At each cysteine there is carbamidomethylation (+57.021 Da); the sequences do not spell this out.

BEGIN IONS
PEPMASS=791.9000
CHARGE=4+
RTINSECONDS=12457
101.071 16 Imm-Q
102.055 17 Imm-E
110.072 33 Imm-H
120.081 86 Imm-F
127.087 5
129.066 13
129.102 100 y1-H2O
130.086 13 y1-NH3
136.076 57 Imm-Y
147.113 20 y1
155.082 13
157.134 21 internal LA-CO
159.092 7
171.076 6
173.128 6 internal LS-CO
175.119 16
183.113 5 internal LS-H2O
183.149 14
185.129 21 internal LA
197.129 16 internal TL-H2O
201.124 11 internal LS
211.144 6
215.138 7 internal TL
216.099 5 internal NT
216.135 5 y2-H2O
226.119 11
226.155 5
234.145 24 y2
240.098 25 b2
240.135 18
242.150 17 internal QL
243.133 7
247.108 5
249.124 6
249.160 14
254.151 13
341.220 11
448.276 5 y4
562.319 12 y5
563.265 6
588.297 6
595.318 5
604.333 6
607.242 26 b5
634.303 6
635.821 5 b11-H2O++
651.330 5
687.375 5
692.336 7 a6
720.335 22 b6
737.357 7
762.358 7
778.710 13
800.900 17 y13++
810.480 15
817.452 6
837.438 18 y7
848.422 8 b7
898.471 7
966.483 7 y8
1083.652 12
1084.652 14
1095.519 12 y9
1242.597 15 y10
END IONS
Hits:
* [-17.0265]-QQETHLKQQLALYTEKFEEFQNTLSK (confidence 0.99)
Molecular formula: C142H218N36O46 | Calculated mass: 3163.5826 Da | Mass error: -3.7 ppm | Bonds covered: 13 of 25 | Species: Homo sapiens

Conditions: Organism: Homo sapiens. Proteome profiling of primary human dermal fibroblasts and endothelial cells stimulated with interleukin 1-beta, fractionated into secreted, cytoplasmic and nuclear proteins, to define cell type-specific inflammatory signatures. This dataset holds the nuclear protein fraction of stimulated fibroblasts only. Sample details: material: fibroblast cells; treatment: interleukin 1-beta; extract: nuclear protein fraction; method: data-dependent LC-MS/MS, Q Exactive, label-free. The peptides come from proteins digested with trypsin. The spectra were recorded with HCD fragmentation.